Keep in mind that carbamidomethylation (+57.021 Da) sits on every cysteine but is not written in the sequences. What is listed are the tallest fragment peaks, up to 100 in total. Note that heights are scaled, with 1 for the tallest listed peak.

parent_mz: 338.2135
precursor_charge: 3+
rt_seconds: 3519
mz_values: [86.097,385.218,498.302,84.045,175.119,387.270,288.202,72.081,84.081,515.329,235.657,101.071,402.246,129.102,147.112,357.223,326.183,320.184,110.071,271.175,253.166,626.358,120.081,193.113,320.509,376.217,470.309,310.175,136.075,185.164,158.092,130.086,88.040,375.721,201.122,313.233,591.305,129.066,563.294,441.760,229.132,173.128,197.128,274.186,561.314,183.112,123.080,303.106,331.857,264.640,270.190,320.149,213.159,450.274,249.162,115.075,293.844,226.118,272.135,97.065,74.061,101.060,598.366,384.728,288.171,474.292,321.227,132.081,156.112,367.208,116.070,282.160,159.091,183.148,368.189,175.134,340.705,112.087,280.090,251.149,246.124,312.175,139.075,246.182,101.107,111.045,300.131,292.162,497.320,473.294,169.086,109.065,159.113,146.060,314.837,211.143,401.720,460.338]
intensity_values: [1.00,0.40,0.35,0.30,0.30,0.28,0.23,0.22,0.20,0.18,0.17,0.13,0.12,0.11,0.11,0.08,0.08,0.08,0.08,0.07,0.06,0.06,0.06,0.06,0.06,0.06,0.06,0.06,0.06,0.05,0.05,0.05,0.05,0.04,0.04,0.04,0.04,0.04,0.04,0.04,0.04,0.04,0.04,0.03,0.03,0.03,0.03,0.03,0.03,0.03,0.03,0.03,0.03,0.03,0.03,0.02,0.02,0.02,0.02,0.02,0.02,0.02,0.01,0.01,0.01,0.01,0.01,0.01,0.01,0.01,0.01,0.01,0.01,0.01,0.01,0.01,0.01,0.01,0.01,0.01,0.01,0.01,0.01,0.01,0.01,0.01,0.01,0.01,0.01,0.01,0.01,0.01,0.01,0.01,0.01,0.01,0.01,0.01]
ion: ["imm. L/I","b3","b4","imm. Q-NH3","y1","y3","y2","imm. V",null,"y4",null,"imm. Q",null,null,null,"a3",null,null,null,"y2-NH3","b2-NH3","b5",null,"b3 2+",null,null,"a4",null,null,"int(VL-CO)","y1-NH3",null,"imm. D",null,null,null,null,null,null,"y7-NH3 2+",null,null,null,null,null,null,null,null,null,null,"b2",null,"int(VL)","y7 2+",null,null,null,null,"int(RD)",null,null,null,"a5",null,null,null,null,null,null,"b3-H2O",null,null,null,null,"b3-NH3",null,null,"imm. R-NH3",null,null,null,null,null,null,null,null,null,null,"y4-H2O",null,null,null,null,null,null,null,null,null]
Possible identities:
  LRDIQVLR 99%
Elemental formula: C44H81N15O12
Intensity explained: 64%
Bonds covered: 7 of 7
From protein: Rhophilin-2 (Rhpn2, Q8BWR8)
Protein positions: 433-440
Residues whose order the peaks leave open: none

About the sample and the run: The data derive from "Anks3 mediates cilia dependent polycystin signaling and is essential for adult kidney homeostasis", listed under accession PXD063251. organism=Mus musculus. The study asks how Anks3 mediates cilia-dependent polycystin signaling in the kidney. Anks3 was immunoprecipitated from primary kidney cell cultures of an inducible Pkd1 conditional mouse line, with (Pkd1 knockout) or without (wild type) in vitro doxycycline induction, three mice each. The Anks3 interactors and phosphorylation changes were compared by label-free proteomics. Experimental condition: strain: Pkd1 flox/flox; Pax8rtTA; TetOCre; material: primary kidney cell culture; extract: anti-Anks3 immunoprecipitate, 75 kDa gel band. Digestion enzyme: trypsin. The instrument was Q Exactive Plus.